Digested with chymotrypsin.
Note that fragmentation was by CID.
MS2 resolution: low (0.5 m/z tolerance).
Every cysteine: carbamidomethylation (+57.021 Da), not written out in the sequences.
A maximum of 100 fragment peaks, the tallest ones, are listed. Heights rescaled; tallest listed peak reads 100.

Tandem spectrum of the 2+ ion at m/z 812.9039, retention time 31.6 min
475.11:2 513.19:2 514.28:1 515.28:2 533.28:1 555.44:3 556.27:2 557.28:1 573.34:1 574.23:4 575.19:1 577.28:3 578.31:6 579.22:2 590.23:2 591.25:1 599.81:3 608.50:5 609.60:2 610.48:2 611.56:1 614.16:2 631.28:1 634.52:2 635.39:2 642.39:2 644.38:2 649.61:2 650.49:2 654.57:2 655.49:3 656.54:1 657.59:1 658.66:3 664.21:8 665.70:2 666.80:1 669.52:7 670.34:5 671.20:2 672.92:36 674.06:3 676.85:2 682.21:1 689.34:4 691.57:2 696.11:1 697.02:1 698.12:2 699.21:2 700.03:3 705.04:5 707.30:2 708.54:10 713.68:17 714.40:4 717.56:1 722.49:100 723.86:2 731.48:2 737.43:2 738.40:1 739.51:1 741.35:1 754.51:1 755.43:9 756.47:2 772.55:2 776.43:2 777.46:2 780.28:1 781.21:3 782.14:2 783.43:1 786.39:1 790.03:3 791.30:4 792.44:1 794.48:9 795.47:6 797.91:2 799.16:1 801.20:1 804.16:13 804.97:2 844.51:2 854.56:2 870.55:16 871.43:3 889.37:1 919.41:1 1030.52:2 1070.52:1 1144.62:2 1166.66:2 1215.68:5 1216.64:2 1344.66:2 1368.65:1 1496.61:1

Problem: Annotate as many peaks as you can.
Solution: y6 at 755.43, b5 at 555.44, b8 at 870.55, b10 at 1144.62, b11 at 1215.68, b12++ at 672.92, b13++ at 722.49, y5-H2O at 577.28, y5-NH3 at 578.31, b13-H2O++ at 713.68, precursor-H2O++ at 804.16, y5-NH3 13C at 579.22, y6 13C at 756.47, b8 13C at 871.43, b11 13C at 1216.64

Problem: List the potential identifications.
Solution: KKLGQSLDCNAEVY 0.99

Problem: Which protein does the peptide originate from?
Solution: Kininogen-1 (KNG1, P01042), residues 343 to 356.

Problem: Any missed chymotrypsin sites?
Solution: Yes, 2: after L3 and L7.